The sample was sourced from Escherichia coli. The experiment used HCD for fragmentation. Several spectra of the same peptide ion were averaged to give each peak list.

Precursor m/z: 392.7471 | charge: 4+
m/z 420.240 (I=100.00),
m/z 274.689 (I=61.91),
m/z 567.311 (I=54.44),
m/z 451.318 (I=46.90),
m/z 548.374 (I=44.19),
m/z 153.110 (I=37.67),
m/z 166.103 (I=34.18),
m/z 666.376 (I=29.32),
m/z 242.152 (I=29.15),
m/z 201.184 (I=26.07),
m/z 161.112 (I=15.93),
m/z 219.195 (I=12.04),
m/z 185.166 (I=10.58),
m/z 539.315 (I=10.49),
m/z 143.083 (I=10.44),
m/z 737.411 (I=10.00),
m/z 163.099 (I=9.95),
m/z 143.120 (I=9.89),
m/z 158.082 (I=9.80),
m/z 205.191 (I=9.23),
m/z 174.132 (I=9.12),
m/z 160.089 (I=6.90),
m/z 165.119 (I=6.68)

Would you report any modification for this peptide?
Yep: an iTRAQ 8-plex tag on the N-terminus and an iTRAQ 8-plex tag on K9.

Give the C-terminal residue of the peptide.
That is lysine (K).

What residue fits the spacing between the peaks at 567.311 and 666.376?
The peaks are 99.065 apart, matching valine (V) with residue mass 99.068.

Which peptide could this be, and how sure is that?
(itraq8)-DFVAAVLPK(itraq8) - very strong, 99%

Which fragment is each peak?
  451.318 y1
  548.374 y2
  274.689 y2^2
  420.240 b1
  567.311 b2
  666.376 b3
  737.411 b4
  539.315 a2
  143.083 internal-AA
  242.152 internal-VAA

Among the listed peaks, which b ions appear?
b1, b2, b3 and b4.

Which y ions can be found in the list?
y1 and y2.